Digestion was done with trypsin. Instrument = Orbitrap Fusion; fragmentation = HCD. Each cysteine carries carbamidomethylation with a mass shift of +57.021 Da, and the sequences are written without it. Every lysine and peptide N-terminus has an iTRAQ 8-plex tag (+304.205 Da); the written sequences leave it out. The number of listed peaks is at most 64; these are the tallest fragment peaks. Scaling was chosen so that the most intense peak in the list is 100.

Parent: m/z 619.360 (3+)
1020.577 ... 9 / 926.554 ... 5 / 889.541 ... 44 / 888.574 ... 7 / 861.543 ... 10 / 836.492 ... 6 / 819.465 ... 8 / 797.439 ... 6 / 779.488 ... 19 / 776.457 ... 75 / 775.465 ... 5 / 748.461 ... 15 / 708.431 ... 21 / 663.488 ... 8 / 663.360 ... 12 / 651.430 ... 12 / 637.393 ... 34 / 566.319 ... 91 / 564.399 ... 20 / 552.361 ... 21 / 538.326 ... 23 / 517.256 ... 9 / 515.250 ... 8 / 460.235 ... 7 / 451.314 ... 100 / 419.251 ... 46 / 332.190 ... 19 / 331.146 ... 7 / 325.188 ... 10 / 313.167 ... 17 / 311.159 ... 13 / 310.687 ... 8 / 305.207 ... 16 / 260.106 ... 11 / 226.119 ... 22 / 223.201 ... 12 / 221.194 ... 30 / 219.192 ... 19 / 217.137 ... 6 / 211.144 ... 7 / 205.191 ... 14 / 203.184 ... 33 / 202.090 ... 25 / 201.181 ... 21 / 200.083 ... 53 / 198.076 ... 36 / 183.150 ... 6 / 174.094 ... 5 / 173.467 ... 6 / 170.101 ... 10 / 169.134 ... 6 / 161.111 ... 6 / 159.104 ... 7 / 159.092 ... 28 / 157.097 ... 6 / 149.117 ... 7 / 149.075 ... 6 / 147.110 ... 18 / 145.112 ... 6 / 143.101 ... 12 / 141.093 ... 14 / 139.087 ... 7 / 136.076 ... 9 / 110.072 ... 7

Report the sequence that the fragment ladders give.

Neutral mass 1855.058 Da (precursor m/z 619.360, 3+).

y series | from C-terminus | start H2O + H+ (19.018):
y1 451.314: +432.296 = K(+304.21)
y2 637.393: +186.079 = W
y3 708.431: +71.038 = A
y4 836.492: +128.061 = Q
From: last y ion; to: whole peptide (MH+); difference: 1019.57 = a stretch of undetermined residues

b series read N-terminus first; origin at a proton (1.007):
b1 419.251: +418.244 = N with the terminal +304.21
b2 566.319: +147.068 = F
b4 776.457: +210.138 = possibly L/I + P (order not shown)
b5 889.541: +113.084 = L/I
b6 1020.577: +131.036 = M

What the steps support is NF[gap 210.138]LMQAWK; they leave the rest open. L is written for L/I.

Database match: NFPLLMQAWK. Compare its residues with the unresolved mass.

210.138: PL, 210.137 by calculation
Whole peptide: calculated 1855.064 Da, measured 1855.058.

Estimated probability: 99%
Peak identities: 159.092 (imm W), 183.150 (internal-PL-CO), 211.144 (internal-PL), 260.106 (internal-MQ), 310.687 (y2-NH3 2+), 419.251 (b1), 451.314 (y1), 538.326 (a2), 566.319 (b2), 637.393 (y2), 708.431 (y3), 748.461 (a4), 776.457 (b4), 819.465 (y4-NH3), 836.492 (y4), 861.543 (a5), 889.541 (b5), 1020.577 (b6)